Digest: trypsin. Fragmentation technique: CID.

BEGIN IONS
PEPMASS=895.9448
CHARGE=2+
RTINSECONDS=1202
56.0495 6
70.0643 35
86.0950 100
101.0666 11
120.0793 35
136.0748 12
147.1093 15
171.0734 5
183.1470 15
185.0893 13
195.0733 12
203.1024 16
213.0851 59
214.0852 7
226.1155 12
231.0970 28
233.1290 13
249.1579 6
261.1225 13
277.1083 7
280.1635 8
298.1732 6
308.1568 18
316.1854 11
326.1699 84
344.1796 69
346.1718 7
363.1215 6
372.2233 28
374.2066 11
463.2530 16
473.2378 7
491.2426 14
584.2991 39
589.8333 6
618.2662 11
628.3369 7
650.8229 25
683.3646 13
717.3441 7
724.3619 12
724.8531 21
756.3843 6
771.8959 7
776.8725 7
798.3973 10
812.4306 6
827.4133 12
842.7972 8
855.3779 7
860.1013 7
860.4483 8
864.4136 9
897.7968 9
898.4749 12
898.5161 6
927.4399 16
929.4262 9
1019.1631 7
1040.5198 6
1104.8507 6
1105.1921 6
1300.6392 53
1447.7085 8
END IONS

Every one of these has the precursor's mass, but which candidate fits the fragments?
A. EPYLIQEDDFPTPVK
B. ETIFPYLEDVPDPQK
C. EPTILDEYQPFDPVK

B, namely ETIFPYLEDVPDPQK. The b and y ions that match come to 0 for A, 12 for B and 1 for C.

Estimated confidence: very strong, 99%
Fragment matches: [(372.2233, "y3"), (584.2991, "y5"), (683.3646, "y6"), (798.3973, "y7"), (927.4399, "y8"), (1040.5198, "y9"), (1300.6392, "y11"), (650.8229, "y11^2"), (1447.7085, "y12"), (724.3619, "y12^2"), (231.0970, "b2"), (344.1796, "b3"), (771.8959, "y13-H2O^2"), (213.0851, "b2-H2O"), (326.1699, "b3-H2O"), (473.2378, "b4-H2O"), (203.1024, "a2"), (316.1854, "a3"), (233.1290, "int PY-CO"), (261.1225, "int PY"), (374.2066, "int PYL"), (717.3441, "int PYLEDV"), (70.0643, "Imm-P"), (86.0950, "Imm-L/I"), (120.0793, "Imm-F"), (136.0748, "Imm-Y")]